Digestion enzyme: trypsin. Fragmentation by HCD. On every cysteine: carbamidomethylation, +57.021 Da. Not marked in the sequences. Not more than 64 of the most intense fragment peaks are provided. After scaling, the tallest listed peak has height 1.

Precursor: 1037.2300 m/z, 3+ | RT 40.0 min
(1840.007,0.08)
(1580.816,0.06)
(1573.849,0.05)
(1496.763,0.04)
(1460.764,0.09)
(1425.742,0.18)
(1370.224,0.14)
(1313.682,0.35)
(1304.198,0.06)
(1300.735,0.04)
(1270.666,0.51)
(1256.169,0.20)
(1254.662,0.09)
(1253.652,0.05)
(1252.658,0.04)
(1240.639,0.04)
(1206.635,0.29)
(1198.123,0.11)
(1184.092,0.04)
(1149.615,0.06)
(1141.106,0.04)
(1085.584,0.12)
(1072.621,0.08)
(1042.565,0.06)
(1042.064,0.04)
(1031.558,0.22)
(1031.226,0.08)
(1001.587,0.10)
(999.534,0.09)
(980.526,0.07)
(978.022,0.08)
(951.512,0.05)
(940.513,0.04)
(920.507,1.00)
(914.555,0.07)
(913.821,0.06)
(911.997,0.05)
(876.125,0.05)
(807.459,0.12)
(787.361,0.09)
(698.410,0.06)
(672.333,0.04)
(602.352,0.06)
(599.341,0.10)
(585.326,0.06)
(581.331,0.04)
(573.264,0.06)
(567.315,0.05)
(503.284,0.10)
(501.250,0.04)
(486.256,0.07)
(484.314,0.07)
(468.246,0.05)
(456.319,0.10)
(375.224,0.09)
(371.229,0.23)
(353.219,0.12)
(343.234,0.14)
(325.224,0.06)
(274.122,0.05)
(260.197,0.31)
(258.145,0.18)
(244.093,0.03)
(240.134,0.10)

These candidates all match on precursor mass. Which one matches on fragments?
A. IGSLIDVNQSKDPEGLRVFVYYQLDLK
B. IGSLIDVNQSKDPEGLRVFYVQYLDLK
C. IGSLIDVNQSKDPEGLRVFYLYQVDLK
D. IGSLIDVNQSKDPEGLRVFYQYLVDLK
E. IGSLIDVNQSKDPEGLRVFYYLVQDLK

Answer: E

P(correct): 99%
Peak assignments:
240.134	b3-H2O
244.093	int(QD)
258.145	b3
260.197	y2
343.234	a4
353.219	b4-H2O
371.229	b4
375.224	y3
456.319	a5
484.314	b5
486.256	y4-NH3
503.284	y4
581.331	b6-H2O
585.326	y5-NH3
599.341	b6
602.352	y5
698.410	b7
807.459	y13++
911.997	b17++
920.507	y15++
940.513	b9
951.512	y24+++
978.022	y16++
980.526	y25+++
999.534	y26+++
1031.226	precursor-H2O+++
1031.558	precursor-NH3+++
1042.064	y17++
1042.565	y17++ M+1
1085.584	y18++
1141.106	y19-NH3++
1149.615	y19++
1198.123	b21++
1206.635	y20++
1252.658	b12-H2O
1253.652	b12-NH3
1254.662	b22++
1256.169	y21++
1270.666	b12
1304.198	b23++
1313.682	y22++
1370.224	y23++
1425.742	b25++
1496.763	b14
1840.007	y15